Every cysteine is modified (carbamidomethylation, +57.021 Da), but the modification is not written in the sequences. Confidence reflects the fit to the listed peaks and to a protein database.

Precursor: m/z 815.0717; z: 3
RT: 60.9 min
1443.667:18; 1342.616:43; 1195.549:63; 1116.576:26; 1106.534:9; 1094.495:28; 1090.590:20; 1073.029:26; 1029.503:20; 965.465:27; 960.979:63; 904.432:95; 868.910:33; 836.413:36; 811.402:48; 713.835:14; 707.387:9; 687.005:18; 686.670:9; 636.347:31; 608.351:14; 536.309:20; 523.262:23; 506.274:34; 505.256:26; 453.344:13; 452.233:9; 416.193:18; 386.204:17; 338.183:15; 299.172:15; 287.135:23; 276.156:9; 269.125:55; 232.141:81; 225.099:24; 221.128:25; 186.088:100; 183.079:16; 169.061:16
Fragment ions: b2-NH3 169.061; b2 186.088; internal-SH 225.099; y2 232.141; b3 299.172; internal-ISH 338.183; b4 386.204; y8++ 452.233; b5-H2O 505.256; b5 523.262; a6 608.351; b6 636.347; b7 707.387; y15++ 811.402; y16++ 868.910; y17++ 904.432; y18++ 960.979; y19++ 1029.503; y20++ 1073.029; b21++ 1106.534
Peptide candidates:
* ANISHLADGQAVSFEIETGRDGR, probability 90%
PTMs: none; Calculated monoisotopic mass: 2442.1888 Da; Precursor mass error: +1.8 ppm; Explained intensity: 57%; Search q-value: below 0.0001; Taxon: Paracoccus denitrificans; Residues the ladder does not order: A1-N2, G9-E15, I16-D21, G22-R23
Apparently also in the isolation window: NATFTEEGNEFLEK [z=2] - y2 276.156; b3 287.135; y4 536.309; y7 836.413; y9 1094.495; y10 1195.549; y11 1342.616; y12 1443.667

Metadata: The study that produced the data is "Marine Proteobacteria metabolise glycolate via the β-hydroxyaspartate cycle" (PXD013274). Sample from Paracoccus denitrificans PD1222. Enzyme: trypsin. The data come from Q Exactive.